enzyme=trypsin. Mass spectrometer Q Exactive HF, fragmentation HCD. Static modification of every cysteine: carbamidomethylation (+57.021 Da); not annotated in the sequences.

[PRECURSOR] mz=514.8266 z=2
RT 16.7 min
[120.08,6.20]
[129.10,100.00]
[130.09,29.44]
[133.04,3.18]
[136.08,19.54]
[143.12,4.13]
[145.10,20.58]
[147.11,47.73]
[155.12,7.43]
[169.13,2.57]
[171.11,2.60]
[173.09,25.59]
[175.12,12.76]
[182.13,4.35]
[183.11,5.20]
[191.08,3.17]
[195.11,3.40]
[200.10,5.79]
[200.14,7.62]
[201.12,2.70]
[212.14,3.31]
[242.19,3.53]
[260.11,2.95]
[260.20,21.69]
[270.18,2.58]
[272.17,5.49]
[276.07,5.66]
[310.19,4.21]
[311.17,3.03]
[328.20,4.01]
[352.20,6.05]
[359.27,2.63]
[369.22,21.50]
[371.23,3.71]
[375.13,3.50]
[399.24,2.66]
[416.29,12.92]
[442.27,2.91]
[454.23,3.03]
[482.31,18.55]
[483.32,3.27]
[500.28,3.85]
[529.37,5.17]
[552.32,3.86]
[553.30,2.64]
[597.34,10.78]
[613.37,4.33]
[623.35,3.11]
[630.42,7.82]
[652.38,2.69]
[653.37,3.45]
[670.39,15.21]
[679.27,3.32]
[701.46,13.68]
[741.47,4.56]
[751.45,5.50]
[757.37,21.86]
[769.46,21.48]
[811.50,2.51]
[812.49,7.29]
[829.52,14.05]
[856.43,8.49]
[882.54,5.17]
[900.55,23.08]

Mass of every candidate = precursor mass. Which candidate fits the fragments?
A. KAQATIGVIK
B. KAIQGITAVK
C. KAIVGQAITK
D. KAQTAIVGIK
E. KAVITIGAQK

A, that is, KAQATIGVIK. Tally of matched b and y ions: 17 for A, 5 for B, 5 for C, 13 for D and 5 for E.

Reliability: 0.99
Peaks accounted for: 147.11 (y1 +K), 260.20 (y2 +I), 359.27 (y3 +V), 416.29 (y4 +G), 529.37 (y5 +I), 630.42 (y6 +T), 701.46 (y7 +A), 829.52 (y8 +Q), 900.55 (y9 +A), 200.14 (b2 +KA), 328.20 (b3 +Q), 399.24 (b4 +A), 500.28 (b5 +T), 613.37 (b6 +I), 670.39 (b7 +G), 769.46 (b8 +V), 882.54 (b9 +I), 129.10 (y1-H2O), 130.09 (y1-NH3), 242.19 (y2-H2O), 811.50 (y8-H2O), 812.49 (y8-NH3), 442.27 (y9-NH3^2), 182.13 (b2-H2O), 183.11 (b2-NH3), 310.19 (b3-H2O), 311.17 (b3-NH3), 652.38 (b7-H2O), 653.37 (b7-NH3), 751.45 (b8-H2O), 741.47 (a8), 143.12 (internal-IG-CO), 171.11 (internal-IG), 200.10 (internal-AQ), 270.18 (internal-IGV)
Probable co-eluting peptide: TAVCDIPPR/2 at m/z 514.76, with 173.09 (b2), 175.12 (y1), 369.22 (y3), 482.31 (y4), 597.34 (y5), 757.37 (y6), 856.43 (y7)